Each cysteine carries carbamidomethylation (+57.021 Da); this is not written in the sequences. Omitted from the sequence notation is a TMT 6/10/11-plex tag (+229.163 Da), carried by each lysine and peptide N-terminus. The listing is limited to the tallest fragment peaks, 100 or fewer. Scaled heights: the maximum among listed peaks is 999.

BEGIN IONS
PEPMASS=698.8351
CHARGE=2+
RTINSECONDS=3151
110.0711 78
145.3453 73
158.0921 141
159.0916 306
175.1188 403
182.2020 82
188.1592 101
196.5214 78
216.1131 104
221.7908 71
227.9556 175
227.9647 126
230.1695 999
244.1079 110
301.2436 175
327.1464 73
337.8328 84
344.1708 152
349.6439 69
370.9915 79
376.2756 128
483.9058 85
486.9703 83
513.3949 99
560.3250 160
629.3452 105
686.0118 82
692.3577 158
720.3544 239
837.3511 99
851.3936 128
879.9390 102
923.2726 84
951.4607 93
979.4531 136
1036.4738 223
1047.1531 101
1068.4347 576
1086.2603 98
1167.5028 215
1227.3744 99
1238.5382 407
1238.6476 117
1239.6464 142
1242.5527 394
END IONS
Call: VGSSCMQGWR (prob. 0.99)
Modifications: only the fixed ones
Molecular formula: C55[13C]4H94N17[15N]O17S2
Mass error: -2.4 ppm
Cleavages seen: 7 of 9
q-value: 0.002
Observed mass: 1395.656 Da
Stretches of unproven order: G2-S4
Annotation: 158.09 [y1-NH3]; 159.09 [imm. W]; 175.12 [y1]; 230.17 [cleaved tag]; 301.24 [a1]; 344.17 [y2-NH3]; 560.33 [b4]; 692.36 [a5]; 720.35 [b5]; 837.35 [y6]; 851.39 [b6]; 951.46 [a7]; 979.45 [b7]; 1036.47 [b8]; 1068.43 [y9]

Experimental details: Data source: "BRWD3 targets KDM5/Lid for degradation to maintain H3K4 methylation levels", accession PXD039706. Origin (species): Drosophila melanogaster. Experimental condition: material: embryos; time: 18-24 h after egg laying; extract: anti-HA immunoprecipitation; mixed conditions: BRWD3-HA IP and Oregon-R control IP, 3 replicates each. The sample was digested using trypsin. Mass spectrometer Orbitrap Fusion, fragmentation HCD.